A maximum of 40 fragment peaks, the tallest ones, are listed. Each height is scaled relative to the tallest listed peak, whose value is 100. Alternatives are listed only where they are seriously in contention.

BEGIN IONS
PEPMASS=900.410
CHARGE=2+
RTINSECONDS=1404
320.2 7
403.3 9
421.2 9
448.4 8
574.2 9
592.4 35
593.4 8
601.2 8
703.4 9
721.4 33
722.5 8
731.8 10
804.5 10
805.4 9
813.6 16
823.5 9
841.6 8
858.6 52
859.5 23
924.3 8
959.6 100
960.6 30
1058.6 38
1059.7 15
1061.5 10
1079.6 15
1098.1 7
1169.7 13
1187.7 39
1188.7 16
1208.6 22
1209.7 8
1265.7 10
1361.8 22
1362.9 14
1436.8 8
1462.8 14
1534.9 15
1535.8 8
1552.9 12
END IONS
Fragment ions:
y4 448.4
y6 +GS 592.4
y7 +E 721.4
y8 +H 858.6
y9 +T 959.6
y10 +V 1058.6
y11 +E 1187.7
y12 +C(pam) 1361.8
y13 +T 1462.8
y13++ 731.8
y14++ +Y 813.6
b9 1079.6
b10 +E 1208.6
b11 +G 1265.7
b14 +STV 1552.9
y7-H2O 703.4
y11-H2O 1169.7
y14-H2O++ 804.5
b3-H2O 320.2
b4-H2O 421.2
b7-H2O 823.5
b9-H2O 1061.5
y6 iso1 593.4
y7 iso1 722.5
y8 iso1 859.5
y9 iso1 960.6
y10 iso1 1059.7
y11 iso1 1188.7
b10 iso1 1209.7
y12 iso1 1362.9
Plausible peptides:
1) SSYTC(pam)EVTHEGSTVTK (high, 90%)
Modifications: propionamide on C5; Elemental formula: C74H118N20O30S; Theoretical neutral mass: 1798.8043 Da; Matched intensity: 87%; Bonds covered: 12 of 15; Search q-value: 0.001; Measured neutral mass: 1798.805 Da; Order not shown by the fragments: T13-V14, T15-K16

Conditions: Taxonomy: Ovis aries. The digestion used trypsin. The instrument was LTQ Orbitrap Velos. Expect fragment mass errors of up to 0.5 m/z.